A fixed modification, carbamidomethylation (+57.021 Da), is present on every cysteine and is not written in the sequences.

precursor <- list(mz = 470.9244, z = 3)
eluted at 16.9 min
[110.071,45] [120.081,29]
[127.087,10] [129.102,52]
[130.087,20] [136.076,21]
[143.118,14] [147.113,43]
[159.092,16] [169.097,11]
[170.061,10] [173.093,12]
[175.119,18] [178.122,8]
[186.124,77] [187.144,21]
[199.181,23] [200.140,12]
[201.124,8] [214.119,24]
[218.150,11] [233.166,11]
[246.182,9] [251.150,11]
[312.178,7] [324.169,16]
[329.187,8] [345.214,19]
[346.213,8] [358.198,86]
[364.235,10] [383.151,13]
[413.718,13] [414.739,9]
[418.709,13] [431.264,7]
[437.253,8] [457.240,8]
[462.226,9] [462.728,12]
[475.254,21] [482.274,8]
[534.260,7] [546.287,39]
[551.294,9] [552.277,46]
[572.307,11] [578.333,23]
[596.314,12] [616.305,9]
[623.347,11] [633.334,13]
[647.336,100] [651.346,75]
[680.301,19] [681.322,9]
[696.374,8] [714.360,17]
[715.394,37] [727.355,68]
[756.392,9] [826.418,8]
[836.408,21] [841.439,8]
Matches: {"VSHIDVITAEQAK": "very high"}
PTMs: none
Elemental formula: C61H103N17O21
Theoretical neutral mass: 1409.7514 Da
Intensity explained: 41%
Cleavages seen: 10 of 12
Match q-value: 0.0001
Peak annotations: imm H = 110.071, y1-H2O = 129.102, y1-NH3 = 130.087, y1 = 147.113, b2-H2O = 169.097, y2-H2O = 200.140, y2-NH3 = 201.124, y2 = 218.150, b3 = 324.169, y3 = 346.213, b4 = 437.253, y4-H2O = 457.240, y4 = 475.254, y5 = 546.287, b5 = 552.277, a6 = 623.347, b6-H2O = 633.334, y6 = 647.336, b6 = 651.346

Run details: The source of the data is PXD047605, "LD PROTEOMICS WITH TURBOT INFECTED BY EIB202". The sample was prepared from Scophthalmus maximus. Protease: trypsin. Instrument: Q Exactive HF (fragmentation by HCD).